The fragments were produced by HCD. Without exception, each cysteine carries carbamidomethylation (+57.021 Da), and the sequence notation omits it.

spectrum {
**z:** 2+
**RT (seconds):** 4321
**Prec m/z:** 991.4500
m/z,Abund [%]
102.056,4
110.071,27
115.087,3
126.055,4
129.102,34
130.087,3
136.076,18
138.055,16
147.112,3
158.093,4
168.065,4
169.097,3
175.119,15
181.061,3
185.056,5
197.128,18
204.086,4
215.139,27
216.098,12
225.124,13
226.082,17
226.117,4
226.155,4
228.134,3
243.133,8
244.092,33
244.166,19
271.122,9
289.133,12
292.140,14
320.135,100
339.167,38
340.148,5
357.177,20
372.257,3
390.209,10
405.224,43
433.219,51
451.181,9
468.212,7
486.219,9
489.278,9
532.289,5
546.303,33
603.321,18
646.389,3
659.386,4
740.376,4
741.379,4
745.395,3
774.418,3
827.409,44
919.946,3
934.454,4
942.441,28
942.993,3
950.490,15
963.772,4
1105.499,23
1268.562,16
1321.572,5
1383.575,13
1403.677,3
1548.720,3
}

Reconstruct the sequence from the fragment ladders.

The precursor, m/z 991.4500 with charge state 2+, has neutral mass 1980.885 Da.

y ladder (C-terminus first), start = water + proton (19.018):
y1 175.119: +156.101 = R
y3 390.209: +215.090 = a mass that would fit N + T, or Q + S
y4 489.278: +99.069 = V
y5 603.321: +114.043 = N
y6 740.376: +137.055 = H
y7 827.409: +87.033 = S
y8 942.441: +115.032 = D
y9 1105.499: +163.058 = Y
y10 1268.562: +163.063 = Y
y11 1383.575: +115.013 = D
MH+ exceeds the last y ion by 598.32, corresponding to a stretch of undetermined residues

The b ladder begins at 1.007 (a proton) and is read from the N-terminus:
b2 243.133: +242.126 = a mass that would fit E + L/I, or K + N
b3 357.177: +114.044 = N
b4 486.219: +129.042 = E

The complement of y 1383.575 lies 113.11 from b 486.219: L/I

That gives <gap 242.126>NELDYYDSHNV<gap 215.090>R; these steps do not settle the rest. Mass does not tell L from I, so L stands for either.

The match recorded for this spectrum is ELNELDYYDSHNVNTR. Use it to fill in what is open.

Gap 242.126 -> EL (242.127)
Gap 215.090 -> NT (215.091)
Its calculated mass is 1980.881 Da, and the precursor gives 1980.885.

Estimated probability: 99%
What each peak is: 827.409 y7, 339.167 b3-H2O, 244.092 internal NE, 942.441 y8, 215.139 a2, 110.071 immonium H, 1105.499 y9, 357.177 b3, 136.076 immonium Y, 603.321 y5, 226.082 internal NE-H2O, 1268.562 y10, 175.119 y1, 225.124 b2-H2O, 1383.575 y11, 216.098 internal NT, 390.209 y3, 486.219 b4, 489.278 y4, 243.133 b2, 468.212 b4-H2O, 340.148 b3-NH3, 102.056 a1, 740.376 y6, 158.093 y1-NH3, 228.134 internal LN